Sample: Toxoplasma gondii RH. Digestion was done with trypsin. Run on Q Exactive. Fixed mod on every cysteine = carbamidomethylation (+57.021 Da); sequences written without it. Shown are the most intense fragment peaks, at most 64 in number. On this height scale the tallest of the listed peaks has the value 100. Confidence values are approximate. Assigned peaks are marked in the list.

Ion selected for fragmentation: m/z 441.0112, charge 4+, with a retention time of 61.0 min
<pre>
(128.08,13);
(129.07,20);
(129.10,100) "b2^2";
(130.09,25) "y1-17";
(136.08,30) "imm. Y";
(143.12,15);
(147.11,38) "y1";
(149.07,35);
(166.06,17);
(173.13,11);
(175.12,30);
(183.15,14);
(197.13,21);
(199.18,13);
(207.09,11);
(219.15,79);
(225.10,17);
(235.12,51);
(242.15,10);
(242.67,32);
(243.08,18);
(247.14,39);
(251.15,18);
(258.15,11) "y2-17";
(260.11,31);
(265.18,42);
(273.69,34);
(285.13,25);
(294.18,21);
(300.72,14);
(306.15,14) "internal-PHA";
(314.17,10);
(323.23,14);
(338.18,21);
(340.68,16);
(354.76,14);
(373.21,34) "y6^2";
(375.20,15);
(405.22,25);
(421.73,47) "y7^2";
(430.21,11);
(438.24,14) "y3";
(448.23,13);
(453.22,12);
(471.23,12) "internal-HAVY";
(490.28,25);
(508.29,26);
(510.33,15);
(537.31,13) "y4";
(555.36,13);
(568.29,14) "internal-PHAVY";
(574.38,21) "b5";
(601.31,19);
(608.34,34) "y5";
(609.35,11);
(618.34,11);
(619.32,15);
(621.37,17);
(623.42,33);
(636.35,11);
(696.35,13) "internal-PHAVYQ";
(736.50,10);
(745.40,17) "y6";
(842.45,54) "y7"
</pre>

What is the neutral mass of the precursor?
The calculation (m/z − 1.00728) × 4 returns 1760.016 Da.

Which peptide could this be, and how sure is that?
KKAFVVFVPHAVYQK 99%